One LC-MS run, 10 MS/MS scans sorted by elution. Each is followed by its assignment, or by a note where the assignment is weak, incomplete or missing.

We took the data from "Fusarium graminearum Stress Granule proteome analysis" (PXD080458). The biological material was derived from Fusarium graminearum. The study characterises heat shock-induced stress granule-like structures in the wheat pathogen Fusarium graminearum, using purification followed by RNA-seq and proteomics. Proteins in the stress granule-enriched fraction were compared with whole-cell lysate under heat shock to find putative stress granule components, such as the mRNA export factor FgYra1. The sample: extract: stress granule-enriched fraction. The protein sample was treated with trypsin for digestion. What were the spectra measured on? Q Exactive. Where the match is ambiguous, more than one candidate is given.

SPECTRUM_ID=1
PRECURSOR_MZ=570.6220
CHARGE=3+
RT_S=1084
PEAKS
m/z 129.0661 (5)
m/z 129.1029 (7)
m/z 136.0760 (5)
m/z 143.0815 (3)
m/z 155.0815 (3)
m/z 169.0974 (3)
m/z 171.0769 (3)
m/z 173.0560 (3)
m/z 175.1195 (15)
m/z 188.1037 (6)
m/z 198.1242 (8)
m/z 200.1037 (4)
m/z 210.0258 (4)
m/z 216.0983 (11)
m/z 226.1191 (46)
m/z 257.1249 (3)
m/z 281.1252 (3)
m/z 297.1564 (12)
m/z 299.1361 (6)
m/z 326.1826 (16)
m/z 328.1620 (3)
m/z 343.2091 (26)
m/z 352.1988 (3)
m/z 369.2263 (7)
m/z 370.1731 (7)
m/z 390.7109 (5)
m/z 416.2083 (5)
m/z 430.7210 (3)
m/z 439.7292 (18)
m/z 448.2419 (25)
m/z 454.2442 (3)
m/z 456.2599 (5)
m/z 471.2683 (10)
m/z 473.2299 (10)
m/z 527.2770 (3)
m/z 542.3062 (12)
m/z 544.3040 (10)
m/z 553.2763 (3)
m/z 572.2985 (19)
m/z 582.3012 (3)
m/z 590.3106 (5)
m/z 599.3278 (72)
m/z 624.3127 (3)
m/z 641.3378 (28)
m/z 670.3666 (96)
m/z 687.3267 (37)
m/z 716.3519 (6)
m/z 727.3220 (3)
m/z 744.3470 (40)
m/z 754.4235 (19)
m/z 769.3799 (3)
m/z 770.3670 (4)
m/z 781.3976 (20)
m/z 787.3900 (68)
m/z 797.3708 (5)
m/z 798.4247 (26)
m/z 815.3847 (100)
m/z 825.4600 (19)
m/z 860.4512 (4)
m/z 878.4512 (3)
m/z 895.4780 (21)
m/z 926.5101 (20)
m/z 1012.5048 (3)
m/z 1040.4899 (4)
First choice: none found
Several fragments fit a peptide of similar m/z: NTTAIANSPPR [z=2] - y1 175.12, b2 216.10, y3 369.23, y4 456.26, y6 641.34, y7 754.42, y8 825.46, y9 926.51

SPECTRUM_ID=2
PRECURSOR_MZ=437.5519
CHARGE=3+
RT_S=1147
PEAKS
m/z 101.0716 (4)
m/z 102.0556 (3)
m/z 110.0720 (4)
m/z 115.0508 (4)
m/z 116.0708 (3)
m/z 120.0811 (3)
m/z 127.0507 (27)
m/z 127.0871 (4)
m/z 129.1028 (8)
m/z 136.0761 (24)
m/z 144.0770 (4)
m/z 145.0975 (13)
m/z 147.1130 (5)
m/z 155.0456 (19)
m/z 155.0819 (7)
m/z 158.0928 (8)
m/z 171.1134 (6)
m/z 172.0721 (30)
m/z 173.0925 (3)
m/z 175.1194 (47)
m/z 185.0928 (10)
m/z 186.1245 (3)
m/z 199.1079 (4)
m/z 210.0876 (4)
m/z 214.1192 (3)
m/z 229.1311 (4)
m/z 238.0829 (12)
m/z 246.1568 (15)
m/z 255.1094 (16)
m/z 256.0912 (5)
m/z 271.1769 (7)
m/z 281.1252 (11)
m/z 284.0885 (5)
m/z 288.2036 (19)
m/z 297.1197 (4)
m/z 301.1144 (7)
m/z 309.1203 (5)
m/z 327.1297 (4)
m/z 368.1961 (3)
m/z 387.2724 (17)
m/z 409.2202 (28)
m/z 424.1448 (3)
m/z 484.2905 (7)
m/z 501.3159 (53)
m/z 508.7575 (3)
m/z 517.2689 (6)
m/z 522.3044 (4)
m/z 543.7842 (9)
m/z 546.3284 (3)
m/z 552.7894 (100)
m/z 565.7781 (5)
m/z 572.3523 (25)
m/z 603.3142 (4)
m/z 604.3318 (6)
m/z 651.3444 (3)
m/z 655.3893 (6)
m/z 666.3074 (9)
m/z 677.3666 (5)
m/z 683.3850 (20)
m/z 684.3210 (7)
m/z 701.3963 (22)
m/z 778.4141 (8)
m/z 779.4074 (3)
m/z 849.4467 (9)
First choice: NGGATWAMIYAR (60%)
Annotated peaks:
175.12	y1
246.16	y2
409.22	y3
522.30	y4
172.07	b2
158.09	y1-NH3
229.13	y2-NH3
155.05	b2-NH3
144.08	a2
136.08	immonium Y

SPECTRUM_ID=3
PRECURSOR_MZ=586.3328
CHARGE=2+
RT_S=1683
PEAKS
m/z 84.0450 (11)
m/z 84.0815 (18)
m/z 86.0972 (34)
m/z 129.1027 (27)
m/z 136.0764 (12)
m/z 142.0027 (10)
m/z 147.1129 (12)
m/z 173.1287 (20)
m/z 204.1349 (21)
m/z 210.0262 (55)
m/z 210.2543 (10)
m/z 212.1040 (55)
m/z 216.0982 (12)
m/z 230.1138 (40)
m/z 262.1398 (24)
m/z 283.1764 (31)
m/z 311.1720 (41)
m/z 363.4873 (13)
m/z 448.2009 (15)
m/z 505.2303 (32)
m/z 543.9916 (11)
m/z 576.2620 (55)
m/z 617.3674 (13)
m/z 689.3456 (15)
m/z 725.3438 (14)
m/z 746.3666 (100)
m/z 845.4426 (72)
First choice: no peptide assigned

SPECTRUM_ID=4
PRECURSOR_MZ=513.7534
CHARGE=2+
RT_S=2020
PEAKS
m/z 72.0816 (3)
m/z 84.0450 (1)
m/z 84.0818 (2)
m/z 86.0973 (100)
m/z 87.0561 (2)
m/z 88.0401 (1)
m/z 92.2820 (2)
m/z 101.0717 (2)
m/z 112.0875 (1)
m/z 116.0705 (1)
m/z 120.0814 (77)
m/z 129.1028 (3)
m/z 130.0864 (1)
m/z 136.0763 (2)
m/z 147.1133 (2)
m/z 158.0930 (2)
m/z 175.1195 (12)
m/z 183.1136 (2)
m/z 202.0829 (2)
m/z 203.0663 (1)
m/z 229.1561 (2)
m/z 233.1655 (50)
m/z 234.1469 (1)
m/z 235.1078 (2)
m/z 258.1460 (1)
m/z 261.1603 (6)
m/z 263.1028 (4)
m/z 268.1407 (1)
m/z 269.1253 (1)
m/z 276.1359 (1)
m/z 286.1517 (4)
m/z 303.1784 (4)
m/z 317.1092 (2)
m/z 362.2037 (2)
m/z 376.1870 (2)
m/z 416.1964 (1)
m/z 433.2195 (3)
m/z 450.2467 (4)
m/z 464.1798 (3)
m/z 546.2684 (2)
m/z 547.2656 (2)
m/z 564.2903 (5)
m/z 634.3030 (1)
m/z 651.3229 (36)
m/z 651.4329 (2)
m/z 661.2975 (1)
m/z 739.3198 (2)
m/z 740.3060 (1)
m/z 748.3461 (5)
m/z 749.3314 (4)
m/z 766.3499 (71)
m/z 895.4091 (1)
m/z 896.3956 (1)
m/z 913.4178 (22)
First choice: LFDSNFQR (90%)
Theoretical neutral mass: 1025.4930 Da; Intensity explained: 91%
Annotated peaks:
175.12	y1
303.18	y2
450.25	y3
564.29	y4
651.32	y5
766.35	y6
913.42	y7
261.16	b2
376.19	b3
158.09	y1-NH3
286.15	y2-NH3
433.22	y3-NH3
547.27	y4-NH3
748.35	y6-H2O
895.41	y7-H2O
896.40	y7-NH3
233.17	a2
202.08	int. SN
203.07	int. DS
235.11	int. FD-CO
263.10	int. FD
276.14	int. FQ
317.11	int. DSN
464.18	int. FDSN
84.05	immonium Q-NH3
86.10	immonium L/I
87.06	immonium N
88.04	immonium D
101.07	immonium Q
112.09	immonium R-NH3
120.08	immonium F

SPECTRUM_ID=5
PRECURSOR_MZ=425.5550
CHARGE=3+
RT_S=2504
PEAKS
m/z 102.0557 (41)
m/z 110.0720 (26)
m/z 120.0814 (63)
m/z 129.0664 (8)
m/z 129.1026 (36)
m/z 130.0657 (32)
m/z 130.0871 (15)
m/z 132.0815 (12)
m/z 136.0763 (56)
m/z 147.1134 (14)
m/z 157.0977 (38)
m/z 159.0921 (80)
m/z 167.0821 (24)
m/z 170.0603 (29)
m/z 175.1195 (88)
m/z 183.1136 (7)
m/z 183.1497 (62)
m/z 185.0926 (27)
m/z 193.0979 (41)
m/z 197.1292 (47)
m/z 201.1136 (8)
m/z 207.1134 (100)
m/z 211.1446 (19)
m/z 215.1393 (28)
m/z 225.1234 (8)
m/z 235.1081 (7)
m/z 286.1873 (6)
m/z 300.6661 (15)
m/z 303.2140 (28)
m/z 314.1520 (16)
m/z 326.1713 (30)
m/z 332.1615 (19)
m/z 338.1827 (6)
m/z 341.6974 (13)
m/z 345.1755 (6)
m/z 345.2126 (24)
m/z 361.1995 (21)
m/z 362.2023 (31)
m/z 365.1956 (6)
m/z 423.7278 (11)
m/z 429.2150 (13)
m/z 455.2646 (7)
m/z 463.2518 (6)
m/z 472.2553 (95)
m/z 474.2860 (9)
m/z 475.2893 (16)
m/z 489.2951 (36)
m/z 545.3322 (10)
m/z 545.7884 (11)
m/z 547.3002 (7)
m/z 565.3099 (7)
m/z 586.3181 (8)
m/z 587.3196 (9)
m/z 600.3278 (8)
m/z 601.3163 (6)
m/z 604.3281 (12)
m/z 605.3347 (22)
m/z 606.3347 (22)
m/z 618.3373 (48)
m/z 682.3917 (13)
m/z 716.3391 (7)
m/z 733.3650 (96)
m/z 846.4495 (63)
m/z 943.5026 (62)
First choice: unidentified

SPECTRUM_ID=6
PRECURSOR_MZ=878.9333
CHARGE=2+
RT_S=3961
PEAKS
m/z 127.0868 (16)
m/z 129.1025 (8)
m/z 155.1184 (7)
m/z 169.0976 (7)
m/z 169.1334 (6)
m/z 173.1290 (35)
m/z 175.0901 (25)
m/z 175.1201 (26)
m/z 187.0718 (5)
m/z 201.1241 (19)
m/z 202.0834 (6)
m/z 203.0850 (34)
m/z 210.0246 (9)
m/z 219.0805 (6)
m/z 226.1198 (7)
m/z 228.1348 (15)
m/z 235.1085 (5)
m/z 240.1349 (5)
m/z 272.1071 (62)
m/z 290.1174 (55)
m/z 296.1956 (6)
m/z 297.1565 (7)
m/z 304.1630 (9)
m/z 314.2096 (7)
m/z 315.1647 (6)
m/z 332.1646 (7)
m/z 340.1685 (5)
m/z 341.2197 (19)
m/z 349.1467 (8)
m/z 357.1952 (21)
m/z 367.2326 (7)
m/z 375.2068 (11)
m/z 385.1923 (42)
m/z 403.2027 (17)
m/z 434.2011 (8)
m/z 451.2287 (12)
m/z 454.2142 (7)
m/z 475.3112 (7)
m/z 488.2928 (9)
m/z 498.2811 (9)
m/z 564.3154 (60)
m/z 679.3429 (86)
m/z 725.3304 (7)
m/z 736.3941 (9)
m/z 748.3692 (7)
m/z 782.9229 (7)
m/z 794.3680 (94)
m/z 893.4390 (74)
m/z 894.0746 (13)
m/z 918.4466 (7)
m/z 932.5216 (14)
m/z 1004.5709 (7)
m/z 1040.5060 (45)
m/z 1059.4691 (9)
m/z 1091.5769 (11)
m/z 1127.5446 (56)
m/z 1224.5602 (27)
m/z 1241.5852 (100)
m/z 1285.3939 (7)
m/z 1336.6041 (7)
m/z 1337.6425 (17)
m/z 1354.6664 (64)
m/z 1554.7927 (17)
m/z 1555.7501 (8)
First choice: AMSILNSFVNDIFER selected as M+1 (85%)
Theoretical neutral mass: 1754.8662 Da; Intensity explained: 38%
Annotated peaks:
175.12	y1
304.16	y2
451.23	y3
564.32	y4
679.34	y5
203.09	b2
290.12	b3
403.20	b4
434.20	y3-NH3
272.11	b3-H2O
385.19	b4-H2O
498.28	b5-H2O
175.09	a2
375.21	a4
296.20	int. SIL-H2O
297.16	int. LNS-H2O
314.21	int. SIL
315.16	int. LNS
332.16	int. MSI
341.22	int. ILN

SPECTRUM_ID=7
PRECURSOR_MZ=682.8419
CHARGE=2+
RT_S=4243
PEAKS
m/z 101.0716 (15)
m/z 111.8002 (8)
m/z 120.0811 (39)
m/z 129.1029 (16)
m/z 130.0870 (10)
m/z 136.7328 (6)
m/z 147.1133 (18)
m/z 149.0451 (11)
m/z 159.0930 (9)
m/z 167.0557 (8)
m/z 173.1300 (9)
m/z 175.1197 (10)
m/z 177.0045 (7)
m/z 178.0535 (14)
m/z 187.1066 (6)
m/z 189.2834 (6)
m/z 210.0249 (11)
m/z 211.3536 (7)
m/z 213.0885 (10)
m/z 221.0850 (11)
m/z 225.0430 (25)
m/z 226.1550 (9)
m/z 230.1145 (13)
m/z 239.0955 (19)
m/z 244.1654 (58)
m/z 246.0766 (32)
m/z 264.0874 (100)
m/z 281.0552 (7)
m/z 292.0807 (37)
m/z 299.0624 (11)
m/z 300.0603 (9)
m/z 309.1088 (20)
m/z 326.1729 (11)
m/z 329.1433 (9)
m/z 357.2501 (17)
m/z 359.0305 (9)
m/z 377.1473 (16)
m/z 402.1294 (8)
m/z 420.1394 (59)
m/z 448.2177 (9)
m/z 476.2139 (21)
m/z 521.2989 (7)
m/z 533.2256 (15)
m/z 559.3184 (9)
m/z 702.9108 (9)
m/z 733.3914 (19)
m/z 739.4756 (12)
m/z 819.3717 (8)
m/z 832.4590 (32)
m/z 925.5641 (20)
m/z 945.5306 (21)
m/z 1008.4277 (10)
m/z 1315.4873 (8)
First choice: unassigned

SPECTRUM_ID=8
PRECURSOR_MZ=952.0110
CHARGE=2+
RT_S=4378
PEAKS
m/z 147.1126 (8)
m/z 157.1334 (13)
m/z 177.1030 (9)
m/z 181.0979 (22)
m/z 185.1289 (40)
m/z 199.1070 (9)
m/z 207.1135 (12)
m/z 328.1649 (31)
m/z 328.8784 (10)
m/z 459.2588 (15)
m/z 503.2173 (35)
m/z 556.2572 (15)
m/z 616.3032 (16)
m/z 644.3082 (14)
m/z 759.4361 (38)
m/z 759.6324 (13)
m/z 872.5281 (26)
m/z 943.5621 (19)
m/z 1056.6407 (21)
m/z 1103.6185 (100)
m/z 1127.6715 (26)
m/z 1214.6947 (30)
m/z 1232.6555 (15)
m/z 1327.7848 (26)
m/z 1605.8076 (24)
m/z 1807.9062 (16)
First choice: no peptide assigned

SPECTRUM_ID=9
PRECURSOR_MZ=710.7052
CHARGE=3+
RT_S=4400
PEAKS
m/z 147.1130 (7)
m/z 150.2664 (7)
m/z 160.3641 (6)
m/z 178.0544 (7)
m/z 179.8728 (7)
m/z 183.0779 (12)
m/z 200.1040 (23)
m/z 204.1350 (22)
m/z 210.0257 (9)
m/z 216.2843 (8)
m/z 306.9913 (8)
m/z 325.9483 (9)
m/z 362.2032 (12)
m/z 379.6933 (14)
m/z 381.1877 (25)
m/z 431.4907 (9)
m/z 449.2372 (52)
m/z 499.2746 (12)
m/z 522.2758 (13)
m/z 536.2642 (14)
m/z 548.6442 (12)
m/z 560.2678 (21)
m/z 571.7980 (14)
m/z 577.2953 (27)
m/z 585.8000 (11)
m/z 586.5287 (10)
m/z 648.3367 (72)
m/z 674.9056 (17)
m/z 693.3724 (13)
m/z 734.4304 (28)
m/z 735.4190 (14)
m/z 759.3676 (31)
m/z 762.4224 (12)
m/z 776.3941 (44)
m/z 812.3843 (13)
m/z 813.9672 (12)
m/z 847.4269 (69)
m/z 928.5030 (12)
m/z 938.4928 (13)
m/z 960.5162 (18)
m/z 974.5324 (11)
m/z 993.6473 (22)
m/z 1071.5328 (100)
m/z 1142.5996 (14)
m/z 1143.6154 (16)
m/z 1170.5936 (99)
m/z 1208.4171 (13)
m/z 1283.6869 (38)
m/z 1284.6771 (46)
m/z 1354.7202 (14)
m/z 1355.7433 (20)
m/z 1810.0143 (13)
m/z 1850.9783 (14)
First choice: no confident match

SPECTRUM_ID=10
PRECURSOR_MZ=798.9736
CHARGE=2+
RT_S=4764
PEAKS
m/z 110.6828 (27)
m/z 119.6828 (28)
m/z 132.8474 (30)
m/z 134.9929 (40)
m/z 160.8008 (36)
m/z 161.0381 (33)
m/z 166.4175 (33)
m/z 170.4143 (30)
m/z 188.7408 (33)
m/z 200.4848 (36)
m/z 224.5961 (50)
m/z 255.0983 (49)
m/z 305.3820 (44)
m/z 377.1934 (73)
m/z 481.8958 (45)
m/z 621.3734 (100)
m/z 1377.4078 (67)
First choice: LQHAERIKSFIVR (60%)
Annotated peaks:
621.37	y5